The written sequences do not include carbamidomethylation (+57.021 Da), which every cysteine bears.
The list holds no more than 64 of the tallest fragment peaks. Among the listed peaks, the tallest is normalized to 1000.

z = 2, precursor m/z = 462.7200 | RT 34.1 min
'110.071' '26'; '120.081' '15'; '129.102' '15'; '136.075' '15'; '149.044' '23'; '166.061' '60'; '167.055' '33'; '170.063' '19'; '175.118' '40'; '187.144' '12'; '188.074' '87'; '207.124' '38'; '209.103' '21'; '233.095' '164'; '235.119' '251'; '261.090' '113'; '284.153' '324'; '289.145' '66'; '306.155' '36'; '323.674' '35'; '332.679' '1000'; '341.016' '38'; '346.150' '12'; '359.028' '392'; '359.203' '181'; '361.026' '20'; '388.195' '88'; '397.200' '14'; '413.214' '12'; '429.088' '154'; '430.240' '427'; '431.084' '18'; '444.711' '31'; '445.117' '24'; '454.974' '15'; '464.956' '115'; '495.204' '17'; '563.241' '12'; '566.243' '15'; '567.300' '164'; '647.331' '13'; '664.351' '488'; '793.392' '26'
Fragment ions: y_1 (175.118) | y_3 (359.203) | y_4 (430.240) | y_5 (567.300) | y_5++ (284.153) | y_6 (664.351) | y_6++ (332.679) | y_7 (793.392) | y_7++ (397.200) | b_2 (261.090) | b_4 (495.204) | b_5 (566.243) | y_4-NH3 (413.214) | y_6-H2O++ (323.674) | y_7-H2O++ (388.195) | a_2 (233.095) | internal PH-CO (207.124) | internal HA (209.103) | internal PH (235.119) | internal PHA (306.155) | imm. H (110.071)
Candidate sequences:
  MEPHAPSR [99%]
Modifications: none; Molecular formula: C38H61N13O12S; Monoisotopic mass: 923.4283 Da; Mass error: -3.1 ppm; Backbone bonds with an ion: 6 of 7; Organism: Homo sapiens; Observed mass: 923.425 Da

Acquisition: The sample was prepared from Homo sapiens. Fragmentation technique: HCD.